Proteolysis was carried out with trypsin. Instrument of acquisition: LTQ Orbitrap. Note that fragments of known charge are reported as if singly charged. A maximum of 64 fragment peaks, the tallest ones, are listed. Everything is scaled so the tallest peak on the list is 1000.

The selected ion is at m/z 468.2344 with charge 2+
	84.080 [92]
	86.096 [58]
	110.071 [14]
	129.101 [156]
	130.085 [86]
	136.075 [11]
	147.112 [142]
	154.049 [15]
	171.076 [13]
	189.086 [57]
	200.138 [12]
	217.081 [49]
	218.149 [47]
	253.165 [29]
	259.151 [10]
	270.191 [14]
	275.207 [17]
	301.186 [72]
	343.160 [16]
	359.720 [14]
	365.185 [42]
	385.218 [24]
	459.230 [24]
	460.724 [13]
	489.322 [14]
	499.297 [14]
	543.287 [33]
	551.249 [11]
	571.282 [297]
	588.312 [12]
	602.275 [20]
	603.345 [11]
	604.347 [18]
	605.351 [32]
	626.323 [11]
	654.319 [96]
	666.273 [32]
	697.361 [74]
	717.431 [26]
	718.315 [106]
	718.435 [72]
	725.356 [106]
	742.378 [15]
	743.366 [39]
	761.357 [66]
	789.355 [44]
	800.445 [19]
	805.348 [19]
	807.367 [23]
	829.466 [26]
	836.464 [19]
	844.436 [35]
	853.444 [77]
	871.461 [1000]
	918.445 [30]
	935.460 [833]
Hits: {"IRDADM[+15.9949]AK": "firm, 99%"}
Monoisotopic mass: 934.4542 Da
Error: +0.0 ppm
Bond coverage: 5 of 7
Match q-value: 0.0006
Neutral mass: 934.454 Da
Annotated peaks:
	84.080 [92] Imm-K-NH3
	86.096 [58] Imm-L/I
	110.071 [14] ?
	129.101 [156] y1-H2O+
	130.085 [86] y1-NH3+
	136.075 [11] ?
	147.112 [142] y1+
	154.049 [15] ?
	171.076 [13] ?
	189.086 [57] ?
	200.138 [12] y2-H2O+
	217.081 [49] ?
	218.149 [47] y2+
	253.165 [29] b2-NH3+
	259.151 [10] ?
	270.191 [14] b2+
	275.207 [17] ?
	301.186 [72] y3-CH4SO+
	343.160 [16] ?
	359.720 [14] ?
	365.185 [42] y3+
	385.218 [24] b3+
	459.230 [24] precursor-H2O++
	460.724 [13] ?
	489.322 [14] ?
	499.297 [14] ?
	543.287 [33] a5+
	551.249 [11] y5+
	571.282 [297] b5+
	588.312 [12] ?
	602.275 [20] y6-CH4SO+
	603.345 [11] ?
	604.347 [18] ?
	605.351 [32] ?
	626.323 [11] ?
	654.319 [96] b6-CH4SO+
	666.273 [32] y6+
	697.361 [74] ?
	717.431 [26] ?
	718.315 [106] b6+
	718.435 [72] ?
	725.356 [106] b7-CH4SO+
	742.378 [15] ?
	743.366 [39] ?
	761.357 [66] a7+
	789.355 [44] b7+
	800.445 [19] ?
	805.348 [19] y7-NH3+
	807.367 [23] ?
	829.466 [26] ?
	836.464 [19] ?
	844.436 [35] ?
	853.444 [77] ?
	871.461 [1000] ?
	918.445 [30] ?
	935.460 [833] precursor+